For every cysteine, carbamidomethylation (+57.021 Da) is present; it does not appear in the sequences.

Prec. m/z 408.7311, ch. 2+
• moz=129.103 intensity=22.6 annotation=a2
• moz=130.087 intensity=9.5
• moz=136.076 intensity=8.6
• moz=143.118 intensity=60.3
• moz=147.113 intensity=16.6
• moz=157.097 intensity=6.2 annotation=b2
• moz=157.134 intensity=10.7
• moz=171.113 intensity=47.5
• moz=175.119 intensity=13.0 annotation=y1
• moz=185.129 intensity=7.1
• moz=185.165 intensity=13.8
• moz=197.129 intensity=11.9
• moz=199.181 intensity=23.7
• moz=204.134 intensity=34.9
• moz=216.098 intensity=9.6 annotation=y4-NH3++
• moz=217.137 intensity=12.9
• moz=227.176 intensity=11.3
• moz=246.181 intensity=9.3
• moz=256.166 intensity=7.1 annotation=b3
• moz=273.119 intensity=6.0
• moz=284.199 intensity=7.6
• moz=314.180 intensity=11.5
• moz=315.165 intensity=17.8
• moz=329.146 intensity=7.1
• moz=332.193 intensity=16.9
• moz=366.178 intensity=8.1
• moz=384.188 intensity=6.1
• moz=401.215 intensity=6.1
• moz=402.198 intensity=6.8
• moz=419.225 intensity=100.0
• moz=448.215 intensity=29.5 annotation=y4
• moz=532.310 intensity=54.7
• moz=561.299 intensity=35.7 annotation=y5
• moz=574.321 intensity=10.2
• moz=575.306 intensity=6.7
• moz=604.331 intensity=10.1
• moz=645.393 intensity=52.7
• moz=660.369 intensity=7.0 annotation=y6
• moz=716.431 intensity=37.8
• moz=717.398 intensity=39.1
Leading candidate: VGVLGSER 99%
Mods: none
Formula: C34H61N11O12
Calculated mass: 815.4501 Da
Precursor mass error: -3.0 ppm
Backbone bonds with an ion: 4 of 7
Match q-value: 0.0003
Order taken from the database: V1-G2, G5-E7

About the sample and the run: The sample is from Moorella thermoacetica ATCC 39073. Recorded for this sample: strain: ATCC 39073. Enzyme used for proteolysis: trypsin. Measured on Orbitrap Fusion Lumos (HCD).